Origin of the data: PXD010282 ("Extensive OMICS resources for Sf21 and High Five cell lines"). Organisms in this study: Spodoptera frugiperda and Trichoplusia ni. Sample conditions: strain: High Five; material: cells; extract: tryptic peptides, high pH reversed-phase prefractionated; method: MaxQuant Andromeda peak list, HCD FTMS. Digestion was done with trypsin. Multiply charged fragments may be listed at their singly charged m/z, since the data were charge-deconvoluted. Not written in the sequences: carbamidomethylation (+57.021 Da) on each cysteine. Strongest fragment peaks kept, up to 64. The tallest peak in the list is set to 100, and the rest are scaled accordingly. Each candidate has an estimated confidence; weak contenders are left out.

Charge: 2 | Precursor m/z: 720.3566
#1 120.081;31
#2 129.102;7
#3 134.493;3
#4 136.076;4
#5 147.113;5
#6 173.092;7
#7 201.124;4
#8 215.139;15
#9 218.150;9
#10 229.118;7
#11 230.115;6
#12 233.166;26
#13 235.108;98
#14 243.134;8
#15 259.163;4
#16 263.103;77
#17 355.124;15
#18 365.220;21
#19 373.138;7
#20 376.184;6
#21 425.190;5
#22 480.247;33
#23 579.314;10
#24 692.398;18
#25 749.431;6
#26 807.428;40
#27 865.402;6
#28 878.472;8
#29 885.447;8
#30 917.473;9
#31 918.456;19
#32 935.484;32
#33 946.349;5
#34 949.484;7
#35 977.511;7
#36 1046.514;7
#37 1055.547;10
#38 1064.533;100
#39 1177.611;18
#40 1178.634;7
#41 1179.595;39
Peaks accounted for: y1 147.113, y2 218.150, y3 365.220, y4 480.247, y5 579.314, y6 692.398, y7 807.428, y8 935.484, y9 1064.533, y10 1177.611, b2 263.103, b3 376.184, y1-H2O 129.102, y2-NH3 201.124, y8-H2O 917.473, y8-NH3 918.456, y9-H2O 1046.514, a2 235.108, int IE-CO 215.139, int DL 229.118, int IE 243.134, int EQD-H2O 355.124, int EQD 373.138, imm F 120.081
ID: DFIEQDLVDFAK - 99%
Formula: C66H98N14O22; Monoisotopic mass: 1438.6980 Da; Mass error: +0.4 ppm; Explained intensity: 79%; Backbone bonds with an ion: 10 of 11; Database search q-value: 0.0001; Protein: Large ribosomal subunit protein mL43 (LOC113492302, A0A7E5VB92); Measured neutral mass: 1438.699 Da; Stretches of unproven order: D1-F2